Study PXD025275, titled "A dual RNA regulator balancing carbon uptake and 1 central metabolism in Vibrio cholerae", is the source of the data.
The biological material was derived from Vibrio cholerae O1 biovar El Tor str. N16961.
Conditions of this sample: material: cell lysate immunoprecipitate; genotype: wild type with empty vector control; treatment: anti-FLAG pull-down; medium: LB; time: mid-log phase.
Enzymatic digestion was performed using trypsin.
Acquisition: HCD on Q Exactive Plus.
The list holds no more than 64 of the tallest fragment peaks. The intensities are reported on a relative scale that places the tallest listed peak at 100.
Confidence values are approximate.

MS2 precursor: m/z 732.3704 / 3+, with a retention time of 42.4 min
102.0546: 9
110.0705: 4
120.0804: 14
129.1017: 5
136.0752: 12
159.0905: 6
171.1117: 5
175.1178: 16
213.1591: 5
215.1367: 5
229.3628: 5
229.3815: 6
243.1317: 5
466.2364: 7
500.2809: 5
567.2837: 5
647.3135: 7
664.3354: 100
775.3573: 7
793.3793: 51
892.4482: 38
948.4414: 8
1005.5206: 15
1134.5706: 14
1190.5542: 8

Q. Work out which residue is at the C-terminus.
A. R (arginine).

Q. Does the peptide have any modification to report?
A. No, none.

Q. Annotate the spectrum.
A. 175.1178 y1, 466.2364 y3, 567.2837 y4, 664.3354 y5, 793.3793 y6, 892.4482 y7, 1005.5206 y8, 1134.5706 y9, 500.2809 b4, 948.4414 b8, 1190.5542 b10, 647.3135 y5-NH3, 775.3573 y6-H2O, 171.1117 int. GI, 213.1591 int. VL, 215.1367 int. IE-CO, 243.1317 int. IE, 102.0546 E immonium, 120.0804 F immonium, 136.0752 Y immonium, 159.0905 W immonium

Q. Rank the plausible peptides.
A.
1) WTVLFDEGIELVEPTYQR: 99%

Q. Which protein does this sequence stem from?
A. Acyl protein synthase/acyl-CoA reductase RfbN (VC_0251, Q9KV99), residues 728 to 745.

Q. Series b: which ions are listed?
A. b4, b8 and b10.

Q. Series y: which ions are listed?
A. y1, y3, y4, y5, y6, y7, y8 and y9.